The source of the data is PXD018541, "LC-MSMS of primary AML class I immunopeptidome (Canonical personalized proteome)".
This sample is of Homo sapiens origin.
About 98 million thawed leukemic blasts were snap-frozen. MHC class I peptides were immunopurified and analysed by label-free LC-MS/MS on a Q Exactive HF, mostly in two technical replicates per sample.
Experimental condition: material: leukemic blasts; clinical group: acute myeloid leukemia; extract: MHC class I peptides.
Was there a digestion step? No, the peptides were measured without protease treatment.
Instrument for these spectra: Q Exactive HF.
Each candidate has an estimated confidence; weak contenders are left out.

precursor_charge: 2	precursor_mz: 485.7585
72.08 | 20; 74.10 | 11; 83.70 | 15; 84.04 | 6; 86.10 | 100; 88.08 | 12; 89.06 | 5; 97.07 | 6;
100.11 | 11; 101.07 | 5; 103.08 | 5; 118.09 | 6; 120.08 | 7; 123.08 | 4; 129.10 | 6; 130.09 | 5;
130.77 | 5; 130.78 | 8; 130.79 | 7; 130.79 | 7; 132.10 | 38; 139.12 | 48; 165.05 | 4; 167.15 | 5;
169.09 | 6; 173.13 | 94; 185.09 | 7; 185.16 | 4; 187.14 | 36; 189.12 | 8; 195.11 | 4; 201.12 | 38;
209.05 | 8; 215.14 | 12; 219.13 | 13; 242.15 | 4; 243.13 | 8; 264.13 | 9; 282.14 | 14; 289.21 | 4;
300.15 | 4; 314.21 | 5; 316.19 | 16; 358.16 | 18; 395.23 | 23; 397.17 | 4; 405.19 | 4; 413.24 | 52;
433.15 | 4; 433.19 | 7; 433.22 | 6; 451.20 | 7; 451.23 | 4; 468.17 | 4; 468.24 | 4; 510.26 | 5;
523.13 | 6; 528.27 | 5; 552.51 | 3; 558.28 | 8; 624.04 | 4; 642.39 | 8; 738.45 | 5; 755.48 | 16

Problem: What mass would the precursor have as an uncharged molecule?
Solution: Taking the proton mass 1.00728 off the m/z and then multiplying by 2 gives 969.502 Da.

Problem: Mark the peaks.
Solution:
132.10: y1
219.13: y2
316.19: y3
413.24: y4
528.27: y5
201.12: b2
314.21: b3
558.28: b5
395.23: y4-H2O
510.26: y5-H2O
173.13: a2
185.09: int. PS
195.11: int. PP
215.14: int. LE-CO
243.13: int. LE
264.13: int. PPS-H2O
282.14: int. PPS
358.16: int. LED
397.17: int. DPPS
84.04: immonium E-H2O
86.10: immonium L/I

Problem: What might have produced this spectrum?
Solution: SILEDPPSI (firm)

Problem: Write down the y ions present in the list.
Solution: y1, y2, y3, y4 and y5.